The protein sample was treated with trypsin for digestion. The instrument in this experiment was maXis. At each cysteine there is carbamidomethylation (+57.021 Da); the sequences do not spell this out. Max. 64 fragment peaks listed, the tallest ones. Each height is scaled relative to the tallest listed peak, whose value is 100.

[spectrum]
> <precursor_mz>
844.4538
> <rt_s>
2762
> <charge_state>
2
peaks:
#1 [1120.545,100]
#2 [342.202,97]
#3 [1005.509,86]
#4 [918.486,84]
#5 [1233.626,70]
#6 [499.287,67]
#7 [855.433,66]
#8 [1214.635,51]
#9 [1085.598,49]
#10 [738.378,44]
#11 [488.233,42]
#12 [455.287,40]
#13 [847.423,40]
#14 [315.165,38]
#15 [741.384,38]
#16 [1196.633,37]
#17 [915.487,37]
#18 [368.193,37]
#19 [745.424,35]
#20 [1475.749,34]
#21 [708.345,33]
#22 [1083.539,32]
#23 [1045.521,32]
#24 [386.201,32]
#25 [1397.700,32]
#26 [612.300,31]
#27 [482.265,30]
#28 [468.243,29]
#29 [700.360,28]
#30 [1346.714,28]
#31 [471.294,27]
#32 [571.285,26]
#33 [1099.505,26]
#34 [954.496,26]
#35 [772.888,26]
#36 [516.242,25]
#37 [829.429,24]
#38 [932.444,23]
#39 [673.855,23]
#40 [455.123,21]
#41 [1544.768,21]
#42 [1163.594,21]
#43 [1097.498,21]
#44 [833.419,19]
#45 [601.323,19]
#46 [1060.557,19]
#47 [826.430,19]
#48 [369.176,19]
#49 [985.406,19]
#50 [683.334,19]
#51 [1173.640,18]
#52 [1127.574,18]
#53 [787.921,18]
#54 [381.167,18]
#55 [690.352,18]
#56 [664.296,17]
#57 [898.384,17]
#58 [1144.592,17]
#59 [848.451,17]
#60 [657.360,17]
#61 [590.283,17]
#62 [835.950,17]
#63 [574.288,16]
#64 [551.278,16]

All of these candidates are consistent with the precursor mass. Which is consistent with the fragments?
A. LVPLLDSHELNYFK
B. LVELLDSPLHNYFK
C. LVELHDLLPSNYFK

B, peptide LVELLDSPLHNYFK. How many b and y ions does each candidate match? 4 for A, 13 for B and 9 for C.

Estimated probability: 0.99
Labelled peaks:
b3: 342.202
b4: 455.287
y4: 571.285
y11 2+: 673.855
y5: 708.345
y12 2+: 738.378
y13 2+: 787.921
precursor-NH3 2+: 835.950
y7: 918.486
y8: 1005.509
y9: 1120.545
b11-NH3: 1214.635
y10: 1233.626
y11: 1346.714
y12: 1475.749
Probably co-isolated: ALSNINSLGLFSNIEVNPRPDEK, 3+, precursor 843.11. Ions: b4 386.201, y4 488.233, b5 499.287, b7 700.360, y6 741.384, y7 855.433, y8 954.496, y9 1083.539, y12 1397.700, y13 1544.768